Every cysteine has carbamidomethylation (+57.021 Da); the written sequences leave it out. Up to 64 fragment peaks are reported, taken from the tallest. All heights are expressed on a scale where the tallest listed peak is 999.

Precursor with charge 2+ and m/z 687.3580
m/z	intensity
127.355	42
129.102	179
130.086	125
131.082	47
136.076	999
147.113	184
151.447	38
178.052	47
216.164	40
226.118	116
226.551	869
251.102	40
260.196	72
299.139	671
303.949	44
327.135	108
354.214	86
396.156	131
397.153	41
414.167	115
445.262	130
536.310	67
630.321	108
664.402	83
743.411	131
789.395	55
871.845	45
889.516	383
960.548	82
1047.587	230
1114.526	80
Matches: {"YYSAPQKFEIK": 0.99}
Modified residues: none
Precursor error: -0.9 ppm
Intensity explained: 76%
Backbone bonds with an ion: 7 of 10
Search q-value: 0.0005
From protein: GroES-like protein (DAEQUDRAFT_708528, A0A165R9F4)
Residues: 10-20
Peptide ends: one end was not made by the enzyme
Order not fixed by the main ion series: P5-Q6, F8-E9
Peak labels:
129.102  y1-H2O
130.086  y1-NH3
136.076  imm Y
147.113  y1
226.118  PQ internal
251.102  YS internal
260.196  y2
299.139  a2
327.135  b2
354.214  PQK internal
396.156  b3-H2O
414.167  b3
445.262  y7++
536.310  y4
630.321  PQKFE internal
664.402  y5
743.411  PQKFEI internal
889.516  y7
960.548  y8
1047.587  y9
1114.526  b9

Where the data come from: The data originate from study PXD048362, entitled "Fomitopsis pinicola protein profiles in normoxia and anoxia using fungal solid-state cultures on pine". In terms of species, the sample is from Fomitopsis pinicola. Peptides were produced with trypsin as the protease. The spectra were recorded on Orbitrap Exploris 480.